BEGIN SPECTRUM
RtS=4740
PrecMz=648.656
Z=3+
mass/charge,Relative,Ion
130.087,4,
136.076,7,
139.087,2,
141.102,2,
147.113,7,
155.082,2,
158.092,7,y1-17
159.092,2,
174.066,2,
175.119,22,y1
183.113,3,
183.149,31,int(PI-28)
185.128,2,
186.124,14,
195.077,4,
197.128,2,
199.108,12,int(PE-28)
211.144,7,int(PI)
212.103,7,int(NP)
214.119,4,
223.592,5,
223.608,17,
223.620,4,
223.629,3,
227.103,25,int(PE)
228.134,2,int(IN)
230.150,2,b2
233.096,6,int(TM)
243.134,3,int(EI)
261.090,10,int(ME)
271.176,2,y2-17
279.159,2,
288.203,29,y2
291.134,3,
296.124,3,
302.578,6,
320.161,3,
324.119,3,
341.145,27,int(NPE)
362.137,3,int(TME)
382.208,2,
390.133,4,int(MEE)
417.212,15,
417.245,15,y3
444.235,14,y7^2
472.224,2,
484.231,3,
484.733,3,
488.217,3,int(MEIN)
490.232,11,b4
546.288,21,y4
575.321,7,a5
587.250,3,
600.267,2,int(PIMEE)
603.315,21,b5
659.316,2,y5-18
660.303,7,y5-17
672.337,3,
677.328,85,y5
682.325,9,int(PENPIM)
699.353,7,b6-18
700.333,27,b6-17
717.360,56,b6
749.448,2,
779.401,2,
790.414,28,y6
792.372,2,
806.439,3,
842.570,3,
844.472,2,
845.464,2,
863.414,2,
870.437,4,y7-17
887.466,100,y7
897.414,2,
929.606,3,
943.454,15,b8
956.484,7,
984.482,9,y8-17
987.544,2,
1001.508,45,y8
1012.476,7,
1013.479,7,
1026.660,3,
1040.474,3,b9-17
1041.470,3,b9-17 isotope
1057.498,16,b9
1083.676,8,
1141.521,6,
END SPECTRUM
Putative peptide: KTMEINPENPIMEELR
Conf.: secure
Calculated monoisotopic mass: 1942.9492 Da
Explained intensity: 78%
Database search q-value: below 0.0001
Residues the ladder does not order: K1-T2, M3-E4, P7-E8

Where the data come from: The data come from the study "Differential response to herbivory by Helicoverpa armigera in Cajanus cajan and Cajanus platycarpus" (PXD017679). Sample organism: Cajanus cajan. Conditions of this sample: material: leaf. Digestion: trypsin. These spectra were measured on Q Exactive HF.